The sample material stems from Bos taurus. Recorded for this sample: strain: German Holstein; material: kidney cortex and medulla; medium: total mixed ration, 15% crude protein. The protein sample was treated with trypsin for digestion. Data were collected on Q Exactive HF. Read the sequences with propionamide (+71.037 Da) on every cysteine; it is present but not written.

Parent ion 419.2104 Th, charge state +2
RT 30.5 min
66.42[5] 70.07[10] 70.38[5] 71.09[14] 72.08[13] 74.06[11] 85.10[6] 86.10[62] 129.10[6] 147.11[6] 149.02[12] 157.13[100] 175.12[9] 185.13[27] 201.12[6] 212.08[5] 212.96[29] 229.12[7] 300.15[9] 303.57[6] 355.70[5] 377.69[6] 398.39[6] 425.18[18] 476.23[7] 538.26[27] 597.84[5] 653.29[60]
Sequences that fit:
1) ALDLSM(diox)R (90%)
PTMs: dioxidation on M6
Calculated monoisotopic mass: 836.4062 Da
Matched intensity: 67%
Cleavages seen: 4 of 6
What each peak is: 157.13 (a2) | 86.10 (Imm-L/I) | 653.29 (y5) | 185.13 (b2) | 538.26 (y4) | 425.18 (y3) | 175.12 (y1) | 300.15 (b3) | 229.12 (LD internal) | 201.12 (LS internal)